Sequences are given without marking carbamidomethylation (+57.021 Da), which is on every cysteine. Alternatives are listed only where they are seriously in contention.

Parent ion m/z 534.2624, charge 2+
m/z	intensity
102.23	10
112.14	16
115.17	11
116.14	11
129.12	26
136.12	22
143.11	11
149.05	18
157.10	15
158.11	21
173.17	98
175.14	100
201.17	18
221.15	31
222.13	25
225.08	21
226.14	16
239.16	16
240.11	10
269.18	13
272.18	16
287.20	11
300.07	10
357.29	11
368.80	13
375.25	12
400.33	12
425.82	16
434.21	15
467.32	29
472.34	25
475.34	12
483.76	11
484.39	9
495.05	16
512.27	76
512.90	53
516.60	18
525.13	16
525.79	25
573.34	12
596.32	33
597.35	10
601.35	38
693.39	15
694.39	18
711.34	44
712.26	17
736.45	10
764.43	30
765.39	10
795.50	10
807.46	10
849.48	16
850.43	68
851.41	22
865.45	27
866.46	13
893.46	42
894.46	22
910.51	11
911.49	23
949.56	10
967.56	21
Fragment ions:
175.14 y(1) +R
467.32 y(3) +YE
596.32 y(4) +E
711.34 y(5) +D
434.21 y(6)++ +R
483.76 y(7)++ +V
201.17 b(2) +TV
357.29 b(3) +R
472.34 b(4) +D
601.35 b(5) +E
764.43 b(6) +Y
893.46 b(7) +E
158.11 y(1)-NH3
287.20 y(2)-NH3
849.48 y(6)-H2O
850.43 y(6)-NH3
173.17 a(2)
736.45 a(6)
136.12 imm. Y
597.35 y(4) M+1
712.26 y(5) M+1
765.39 b(6) M+1
851.41 y(6)-NH3 M+1
894.46 b(7) M+1
Potential peptides:
#1 TVRDEYER: 99%
Elemental formula: C44H70N14O17
Intensity explained: 50%
Source protein: Kinteoplast poly(A) polymerase complex 1 subunit (Tb11.01.7510, Q381K1)
Position in protein: 143-150
Residues the ladder does not order: none

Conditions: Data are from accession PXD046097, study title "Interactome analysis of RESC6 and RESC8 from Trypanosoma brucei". The analysed material came from Trypanosoma brucei. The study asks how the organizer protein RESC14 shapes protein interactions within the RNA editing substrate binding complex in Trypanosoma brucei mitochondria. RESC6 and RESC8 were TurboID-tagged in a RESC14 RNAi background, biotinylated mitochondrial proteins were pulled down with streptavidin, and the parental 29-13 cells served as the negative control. Protein digestion was performed with trypsin. Fragmentation by HCD; spectra measured on Orbitrap Fusion Lumos. Fragments were measured at unit resolution, so match them within 0.5 m/z.